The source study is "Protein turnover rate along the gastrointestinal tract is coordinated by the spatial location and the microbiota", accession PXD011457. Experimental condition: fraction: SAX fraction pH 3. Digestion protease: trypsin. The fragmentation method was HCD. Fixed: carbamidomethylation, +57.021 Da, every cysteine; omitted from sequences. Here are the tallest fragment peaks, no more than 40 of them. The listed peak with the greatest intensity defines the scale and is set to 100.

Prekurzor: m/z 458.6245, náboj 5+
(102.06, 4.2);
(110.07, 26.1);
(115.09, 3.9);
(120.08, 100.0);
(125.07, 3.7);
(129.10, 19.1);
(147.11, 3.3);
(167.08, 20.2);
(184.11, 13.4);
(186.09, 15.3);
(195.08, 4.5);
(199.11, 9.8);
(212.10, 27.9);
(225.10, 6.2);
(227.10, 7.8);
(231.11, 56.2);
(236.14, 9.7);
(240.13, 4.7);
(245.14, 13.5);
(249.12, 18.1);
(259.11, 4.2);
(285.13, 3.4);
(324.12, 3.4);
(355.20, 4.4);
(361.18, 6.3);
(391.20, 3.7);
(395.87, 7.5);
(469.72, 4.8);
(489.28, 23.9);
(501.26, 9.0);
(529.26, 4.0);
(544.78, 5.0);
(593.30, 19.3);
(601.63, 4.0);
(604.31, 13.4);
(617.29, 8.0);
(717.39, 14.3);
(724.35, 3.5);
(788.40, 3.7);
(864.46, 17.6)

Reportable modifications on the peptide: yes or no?
No, none.

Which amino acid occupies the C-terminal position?
Lysine, written K.

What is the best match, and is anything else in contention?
{"EFPNPEKFDPSHFLDERGK": "99%"}

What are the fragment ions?
120.08 imm. F | 212.10 internal-PN | 110.07 imm. H | 489.28 y(4) | 593.30 y(10)++ | 129.10 y(1)-H2O | 249.12 a(2) | 864.46 y(7) | 717.39 y(6) | 245.14 y(4)++ | 604.31 y(5) | 184.11 internal-PN-CO | 199.11 internal-PE-CO | 236.14 y(4)-H2O++ | 501.26 y(8)++ | 617.29 internal-PEKFD | 227.10 internal-PE | 395.87 y(10)+++ | 225.10 internal-SH | 544.78 y(9)++ | 355.20 internal-PEK | 259.11 b(2)-H2O | 102.06 a(1) | 788.40 y(13)++ | 391.20 internal-KFD | 724.35 y(12)++ | 285.13 internal-HF | 147.11 y(1)

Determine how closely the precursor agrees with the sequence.
The calculated m/z comes out at 458.6245, for an error of 0.0 ppm.

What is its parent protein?
unspecific monooxygenase (Cyp2c65, Q148B1), residues 400 to 418.

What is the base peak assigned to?
m/z 120.08 = imm. F; the immonium ion of phenylalanine.

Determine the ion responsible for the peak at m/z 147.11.
At m/z 147.11: y(1), corresponding to the last residue (K), charge 1+.